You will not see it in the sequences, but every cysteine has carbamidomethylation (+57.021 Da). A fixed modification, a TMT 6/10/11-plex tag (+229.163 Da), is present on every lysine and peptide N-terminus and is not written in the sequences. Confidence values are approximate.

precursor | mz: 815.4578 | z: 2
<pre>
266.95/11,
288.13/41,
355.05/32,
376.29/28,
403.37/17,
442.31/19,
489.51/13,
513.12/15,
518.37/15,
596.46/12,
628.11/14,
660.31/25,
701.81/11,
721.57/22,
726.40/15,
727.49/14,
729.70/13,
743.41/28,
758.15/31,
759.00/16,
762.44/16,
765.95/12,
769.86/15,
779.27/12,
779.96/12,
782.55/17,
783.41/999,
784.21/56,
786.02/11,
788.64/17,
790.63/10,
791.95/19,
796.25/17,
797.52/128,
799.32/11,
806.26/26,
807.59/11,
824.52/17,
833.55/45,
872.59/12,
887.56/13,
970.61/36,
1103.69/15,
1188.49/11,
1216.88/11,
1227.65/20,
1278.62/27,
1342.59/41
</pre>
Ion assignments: nothing assigned
Peptide call: no reliable match
Neutral mass: 1628.901 Da

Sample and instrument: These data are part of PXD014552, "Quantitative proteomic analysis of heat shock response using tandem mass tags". The sample analysed here came from Saccharomyces cerevisiae. The fragment scans are low resolution (about ±0.5 m/z).